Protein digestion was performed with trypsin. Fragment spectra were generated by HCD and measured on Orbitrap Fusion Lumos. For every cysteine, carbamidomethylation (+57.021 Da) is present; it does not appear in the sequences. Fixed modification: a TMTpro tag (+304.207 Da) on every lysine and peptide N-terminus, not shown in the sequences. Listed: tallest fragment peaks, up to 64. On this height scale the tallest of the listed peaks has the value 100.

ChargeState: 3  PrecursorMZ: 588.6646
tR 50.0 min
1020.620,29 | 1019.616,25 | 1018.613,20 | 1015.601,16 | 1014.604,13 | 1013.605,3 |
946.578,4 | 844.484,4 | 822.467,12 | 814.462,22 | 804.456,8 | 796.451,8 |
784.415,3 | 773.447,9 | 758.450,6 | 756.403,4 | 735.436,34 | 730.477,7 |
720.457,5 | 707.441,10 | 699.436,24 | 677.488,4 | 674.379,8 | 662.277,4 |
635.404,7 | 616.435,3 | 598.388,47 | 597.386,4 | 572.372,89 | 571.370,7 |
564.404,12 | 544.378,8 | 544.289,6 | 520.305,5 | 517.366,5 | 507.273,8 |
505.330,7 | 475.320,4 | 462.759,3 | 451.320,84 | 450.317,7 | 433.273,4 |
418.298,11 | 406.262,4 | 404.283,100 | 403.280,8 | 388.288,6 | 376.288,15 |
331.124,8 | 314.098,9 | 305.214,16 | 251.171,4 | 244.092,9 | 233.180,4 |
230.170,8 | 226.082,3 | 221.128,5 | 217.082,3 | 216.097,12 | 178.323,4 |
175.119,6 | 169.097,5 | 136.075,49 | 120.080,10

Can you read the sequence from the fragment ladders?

Neutral mass 1762.972 Da (precursor m/z 588.6646, 3+).

y ions, from the C-terminus, starting at water plus a proton (19.018):
y1 451.320: +432.302 = K(+304.21)
y2 598.388: +147.068 = F
y3 699.436: +101.048 = T
y4 814.462: +115.026 = D
Taking the last y ion from MH+ leaves 949.52 = unidentified residues

The b-ion series, read from the N-terminus, with a start of 1.007 (one proton):
b1 404.283: +403.276 = V with the terminal +304.21
b3 572.372: +168.089 = perhaps A + P (order unknown)
b4 735.436: +163.064 = Y
b5 822.467: +87.031 = S

b 822.467 plus y 814.462 differs from the neutral mass plus two protons by 128.06 = Q

Sequence with mass gaps: V[168.089]YSQDTFK.

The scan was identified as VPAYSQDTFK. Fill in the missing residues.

PA weighs 168.090, for the gap of 168.089.
The peptide's calculated mass is 1762.975 Da.

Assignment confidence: 99%
Assigned peaks: y1 at 451.320, y2 at 598.388, y3 at 699.436, y4 at 814.462, b1 at 404.283, b3 at 572.372, b4 at 735.436, b5 at 822.467, y4-H2O at 796.451, y5-H2O++ at 462.759, b5-H2O at 804.456, a1 at 376.288, a3 at 544.378, a4 at 707.441, int. PA at 169.097, int. SQ at 216.097, int. DT at 217.082, int. QD at 244.092, int. SQD at 331.124, int. PAYSQD at 662.277, imm F at 120.080, imm Y at 136.075, tag ion at 305.214